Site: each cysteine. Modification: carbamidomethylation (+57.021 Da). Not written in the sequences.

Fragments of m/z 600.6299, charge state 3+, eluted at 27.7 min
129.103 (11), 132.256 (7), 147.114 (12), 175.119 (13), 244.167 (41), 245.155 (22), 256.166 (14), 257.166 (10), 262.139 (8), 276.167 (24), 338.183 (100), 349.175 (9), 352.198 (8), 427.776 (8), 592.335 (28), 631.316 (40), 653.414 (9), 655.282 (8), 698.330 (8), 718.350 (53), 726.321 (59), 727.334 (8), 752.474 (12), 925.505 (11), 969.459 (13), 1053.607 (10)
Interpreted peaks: 129.103: y1-H2O+, 147.114: y1+, 631.316: y6+, 655.282: b6+, 698.330: a7+, 718.350: y7+, 726.321: b7+, 969.459: b10+
ID: VAHDTMAVSGLSGGNQQK (90%)
Modified residues: none
Formula: C73H122N24O27S
Error: +2.6 ppm
Share of listed intensity explained: 37%
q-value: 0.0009
Taxon: Brucella abortus
Precursor neutral mass: 1798.868 Da
Order not fixed by the main ion series: V1-M6, V8-G10, G13-Q17

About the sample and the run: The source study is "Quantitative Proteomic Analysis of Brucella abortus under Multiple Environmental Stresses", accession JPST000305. The biological source of the sample is Brucella abortus. Conditions of this sample: strain: 104-M; material: cells. Cleaved with trypsin. The instrument used was Q Exactive.